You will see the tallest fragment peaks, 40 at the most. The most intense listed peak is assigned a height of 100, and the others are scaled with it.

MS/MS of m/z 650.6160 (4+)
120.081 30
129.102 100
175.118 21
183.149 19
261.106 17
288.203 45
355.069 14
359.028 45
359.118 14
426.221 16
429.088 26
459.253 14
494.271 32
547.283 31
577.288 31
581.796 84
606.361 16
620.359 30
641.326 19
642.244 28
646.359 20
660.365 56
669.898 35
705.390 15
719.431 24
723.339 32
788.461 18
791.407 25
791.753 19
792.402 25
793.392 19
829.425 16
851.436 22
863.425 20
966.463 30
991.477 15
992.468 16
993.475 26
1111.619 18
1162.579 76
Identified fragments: 120.081 immonium F, 175.118 y1, 426.221 y7(2+), 494.271 y4, 581.796 y10(2+), 620.359 b12(2+), 646.359 precursor-NH3(4+), 669.898 b13(2+), 719.431 b14(2+), 723.339 y6, 851.436 y7, 966.463 y8, 1162.579 y10
Possible peptides:
* KVVTKTFHGAGLVVPVDKNDVGYR (prob. 90%)
Theoretical neutral mass: 2598.4282 Da; Precursor error: +2.6 ppm; Backbone bonds with an ion: 8 of 23; Taxon: Homo sapiens; Measured neutral mass: 2598.435 Da; Order not fixed by the main ion series: K1-L12, P15-V16, N19-D20, V21-Y23

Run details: Origin (species): Homo sapiens. The digest was prepared with trypsin. Fragment ions were generated by HCD.